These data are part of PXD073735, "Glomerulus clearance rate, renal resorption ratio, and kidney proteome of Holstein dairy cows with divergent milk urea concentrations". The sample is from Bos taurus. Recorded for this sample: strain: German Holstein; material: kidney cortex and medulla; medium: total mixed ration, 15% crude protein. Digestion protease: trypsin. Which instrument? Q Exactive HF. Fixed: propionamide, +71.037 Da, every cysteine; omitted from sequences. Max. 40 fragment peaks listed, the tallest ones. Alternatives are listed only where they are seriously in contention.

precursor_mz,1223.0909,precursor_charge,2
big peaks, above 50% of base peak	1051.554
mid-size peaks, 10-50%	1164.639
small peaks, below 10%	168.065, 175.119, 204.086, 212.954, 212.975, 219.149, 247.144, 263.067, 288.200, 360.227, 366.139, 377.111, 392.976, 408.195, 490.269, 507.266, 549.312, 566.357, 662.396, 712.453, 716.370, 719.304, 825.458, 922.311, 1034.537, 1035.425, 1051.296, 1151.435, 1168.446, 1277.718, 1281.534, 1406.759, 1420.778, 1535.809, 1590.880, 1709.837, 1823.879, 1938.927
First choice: VFIM(+15.99)DNCEELIPEYLNFIR (0.99)
Mods: oxidation on M4 | Error: -3.4 ppm | Share of listed intensity explained: 83% | Source protein: Heat shock protein HSP 90-alpha (HSP90AA1, Q76LV2) | Protein positions: 369-387 | Neutral mass: 2444.167 Da
Ion assignments:
y1 175.12
y2 288.20
y4 549.31
y5 662.40
y6 825.46
y8 1051.55
y9 1164.64
y10 1277.72
y11 1406.76
y12 1535.81
y13 1709.84
y14 1823.88
y15 1938.93
b2 247.14
b3 360.23
b4 507.27
b9 1168.45
b10 1281.53
y8-NH3 1034.54
b6-NH3 719.30
b9-NH3 1151.44
a2 219.15
int M(+15.99)D 263.07
int M(+15.99)DN 377.11
int FIM(+15.99) 408.20